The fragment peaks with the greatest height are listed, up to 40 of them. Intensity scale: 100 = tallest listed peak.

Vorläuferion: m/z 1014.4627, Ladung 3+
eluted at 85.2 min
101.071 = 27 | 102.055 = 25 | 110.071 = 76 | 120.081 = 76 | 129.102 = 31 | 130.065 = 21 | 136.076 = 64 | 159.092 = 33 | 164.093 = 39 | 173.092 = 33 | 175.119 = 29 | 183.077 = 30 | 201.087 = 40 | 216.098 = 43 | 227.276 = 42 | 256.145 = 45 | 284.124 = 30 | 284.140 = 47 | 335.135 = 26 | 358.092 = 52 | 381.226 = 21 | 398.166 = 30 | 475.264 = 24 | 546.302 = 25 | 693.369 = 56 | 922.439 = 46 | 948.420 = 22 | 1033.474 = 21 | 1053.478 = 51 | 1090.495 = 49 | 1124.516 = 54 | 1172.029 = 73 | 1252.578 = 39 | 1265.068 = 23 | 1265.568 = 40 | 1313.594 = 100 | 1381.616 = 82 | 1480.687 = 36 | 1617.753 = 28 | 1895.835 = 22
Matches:
  EATNPWYNAVYDHVEQAMNDFAAATGR 0.90
Error: +8.3 ppm; Intensity explained: 86%; Observed mass: 3040.366 Da
Annotation:
| m/z | ion |
|---|---|
| 101.07 | Imm-Q |
| 102.06 | a1 |
| 110.07 | Imm-H |
| 120.08 | Imm-F |
| 136.08 | Imm-Y |
| 159.09 | Imm-W |
| 173.09 | a2 |
| 175.12 | y1 |
| 183.08 | b2-H2O |
| 201.09 | b2 |
| 216.10 | internal TN |
| 256.15 | internal PW-CO |
| 284.12 | b3-H2O |
| 284.14 | internal PW |
| 398.17 | b4-H2O |
| 475.26 | y5 |
| 546.30 | y6 |
| 693.37 | y7 |
| 922.44 | y9 |
| 948.42 | y17(2+) |
| 1033.47 | y19(2+) |
| 1053.48 | y10 |
| 1090.50 | y20(2+) |
| 1124.52 | y11 |
| 1172.03 | y21(2+) |
| 1252.58 | y12 |
| 1265.07 | y22(2+) |
| 1265.57 | y22(2+) 13C |
| 1313.59 | y23(2+) |
| 1381.62 | y13 |
| 1480.69 | y14 |
| 1617.75 | y15 |
| 1895.84 | y17 |

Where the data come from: The proteins were cleaved with trypsin. Fragmentation was carried out by HCD.